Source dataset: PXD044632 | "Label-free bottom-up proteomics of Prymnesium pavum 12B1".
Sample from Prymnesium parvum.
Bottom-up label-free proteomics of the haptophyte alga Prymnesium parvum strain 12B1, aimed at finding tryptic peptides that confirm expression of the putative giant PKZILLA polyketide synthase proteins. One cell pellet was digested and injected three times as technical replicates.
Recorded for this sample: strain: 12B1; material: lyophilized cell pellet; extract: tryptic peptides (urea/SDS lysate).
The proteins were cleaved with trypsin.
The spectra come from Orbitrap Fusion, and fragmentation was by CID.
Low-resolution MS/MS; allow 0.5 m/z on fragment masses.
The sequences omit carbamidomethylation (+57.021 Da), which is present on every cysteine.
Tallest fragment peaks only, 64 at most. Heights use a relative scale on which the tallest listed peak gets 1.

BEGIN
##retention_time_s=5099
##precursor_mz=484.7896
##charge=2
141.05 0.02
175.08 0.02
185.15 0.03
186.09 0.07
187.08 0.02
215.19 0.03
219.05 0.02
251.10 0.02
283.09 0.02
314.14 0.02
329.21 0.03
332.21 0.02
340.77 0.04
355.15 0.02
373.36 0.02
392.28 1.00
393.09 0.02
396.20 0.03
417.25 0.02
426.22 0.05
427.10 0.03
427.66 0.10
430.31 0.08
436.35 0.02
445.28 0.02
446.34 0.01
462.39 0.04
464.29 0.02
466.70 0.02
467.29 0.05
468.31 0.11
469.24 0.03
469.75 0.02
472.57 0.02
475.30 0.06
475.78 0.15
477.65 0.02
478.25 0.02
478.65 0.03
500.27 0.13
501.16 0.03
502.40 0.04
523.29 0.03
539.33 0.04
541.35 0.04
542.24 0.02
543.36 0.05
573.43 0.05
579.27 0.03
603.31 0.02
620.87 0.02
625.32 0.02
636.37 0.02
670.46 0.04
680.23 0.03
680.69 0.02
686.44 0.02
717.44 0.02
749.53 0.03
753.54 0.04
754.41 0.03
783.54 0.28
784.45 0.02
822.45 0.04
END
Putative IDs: {"GGAPLAELLK": 0.99}
Modified residues: none
Elemental formula: C44H77N11O13
Theoretical neutral mass: 967.5702 Da
Mass error: -5.8 ppm
Intensity explained: 54%
Bonds covered: 6 of 9
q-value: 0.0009
Protein match: Uncharacterized protein (AB1Y20_020885, A0AB34JUU1)
Position in protein: 339-348
Taxon: Prymnesium parvum
Order taken from the database: P4-L5
Fragment assignments: 373.36 y(3) +LLK, 502.40 y(4) +E, 573.43 y(5) +A, 783.54 y(7) +PL, 392.28 y(7) 2+, 427.66 y(8) 2+ +A, 186.09 b(3) +GGA, 396.20 b(5) +PL, 467.29 b(6) +A, 822.45 b(9) +ELL, 475.78 parent-H2O 2+, 784.45 y(7) iso1